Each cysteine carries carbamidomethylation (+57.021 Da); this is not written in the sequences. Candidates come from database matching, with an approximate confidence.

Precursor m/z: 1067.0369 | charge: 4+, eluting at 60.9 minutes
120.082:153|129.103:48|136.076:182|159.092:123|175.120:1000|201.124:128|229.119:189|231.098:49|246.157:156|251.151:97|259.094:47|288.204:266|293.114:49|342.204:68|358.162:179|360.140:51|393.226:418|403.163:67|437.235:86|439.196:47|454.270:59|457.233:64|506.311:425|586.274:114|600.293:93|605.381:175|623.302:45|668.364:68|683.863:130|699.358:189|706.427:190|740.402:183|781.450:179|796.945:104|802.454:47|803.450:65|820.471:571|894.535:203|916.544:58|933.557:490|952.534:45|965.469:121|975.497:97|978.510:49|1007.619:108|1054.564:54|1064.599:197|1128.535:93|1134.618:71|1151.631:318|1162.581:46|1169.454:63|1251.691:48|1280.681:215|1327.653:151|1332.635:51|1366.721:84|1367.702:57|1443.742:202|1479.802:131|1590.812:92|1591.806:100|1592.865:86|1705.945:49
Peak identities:
175.12: y1 +R
246.16: y2 +A
393.23: y3 +F
506.31: y4 +I
605.38: y5 +V
706.43: y6 +T
820.47: y7 +N
933.56: y8 +L
1064.60: y9 +M
1151.63: y10 +S
1280.68: y11 +E
1443.74: y12 +Y
1590.81: y13 +F
259.09: b2 +EE
358.16: b3 +V
600.29: b5 +EL
802.45: y7-H2O
803.45: y7-NH3
231.10: a2
201.12: internal IS
229.12: internal EV
293.11: internal YE
342.20: internal VEL
403.16: internal SEW
120.08: imm F
136.08: imm Y
159.09: imm W
1591.81: y13 13C
Suggested sequence: EEVELPVEK(ac)VDIIISEWMGYCLFYESMLNTVIFAR
Match confidence: 85%
Other contenders: anything else (15%)
Molecular formula: C196H298N42O58S3
Theoretical neutral mass: 4264.0822 Da
Precursor mass error: +8.5 ppm
Order not fixed by the main ion series: E4-L5, P6-L22

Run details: Sample from Homo sapiens. Frag. method: HCD.